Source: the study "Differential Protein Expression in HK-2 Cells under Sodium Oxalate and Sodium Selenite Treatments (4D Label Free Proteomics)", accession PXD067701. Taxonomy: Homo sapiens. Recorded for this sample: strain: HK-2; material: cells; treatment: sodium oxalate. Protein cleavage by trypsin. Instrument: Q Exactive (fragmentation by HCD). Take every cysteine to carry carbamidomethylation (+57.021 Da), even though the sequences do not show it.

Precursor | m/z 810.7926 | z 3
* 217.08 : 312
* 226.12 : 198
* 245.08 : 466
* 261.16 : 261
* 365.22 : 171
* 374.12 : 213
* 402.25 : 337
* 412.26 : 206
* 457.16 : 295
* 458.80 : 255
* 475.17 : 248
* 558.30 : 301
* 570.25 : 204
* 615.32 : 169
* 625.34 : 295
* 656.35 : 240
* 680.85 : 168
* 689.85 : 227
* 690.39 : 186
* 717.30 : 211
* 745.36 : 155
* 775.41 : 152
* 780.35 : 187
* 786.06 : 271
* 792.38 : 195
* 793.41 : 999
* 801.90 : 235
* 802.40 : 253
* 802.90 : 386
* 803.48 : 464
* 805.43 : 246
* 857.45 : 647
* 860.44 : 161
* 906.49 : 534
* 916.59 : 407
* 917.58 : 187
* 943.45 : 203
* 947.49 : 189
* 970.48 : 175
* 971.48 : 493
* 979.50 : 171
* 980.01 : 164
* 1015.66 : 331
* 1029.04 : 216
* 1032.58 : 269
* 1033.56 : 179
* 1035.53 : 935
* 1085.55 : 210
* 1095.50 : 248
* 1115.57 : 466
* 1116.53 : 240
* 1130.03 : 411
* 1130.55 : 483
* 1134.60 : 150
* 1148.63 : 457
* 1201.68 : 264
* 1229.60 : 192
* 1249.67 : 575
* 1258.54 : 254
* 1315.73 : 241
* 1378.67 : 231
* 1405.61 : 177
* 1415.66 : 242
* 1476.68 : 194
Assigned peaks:
  261.16 y2
  860.44 y7
  947.49 y8
  1115.57 y10
  558.30 y10++
  1229.60 y11
  615.32 y11++
  1415.66 y13
  690.39 b6
  803.48 b7
  402.25 b7++
  458.80 b8++
  1015.66 b9
  1201.68 b11
  1315.73 b12
  979.50 b18++
  1029.04 b19++
  805.43 y15-H2O++
Candidate: RPHLSVILVGENPASHSYVLNK [highly likely, 90%]
Calculated monoisotopic mass: 2429.3179 Da | Precursor mass error: +15.6 ppm | Intensity explained: 25% | Backbone bonds with an ion: 11 of 21 | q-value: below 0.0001 | Protein match: Bifunctional methylenetetrahydrofolate dehydrogenase/cyclohydrolase, mitochondrial (MTHFD2, P13995) | Residues: 67-88 | Measured neutral mass: 2429.356 Da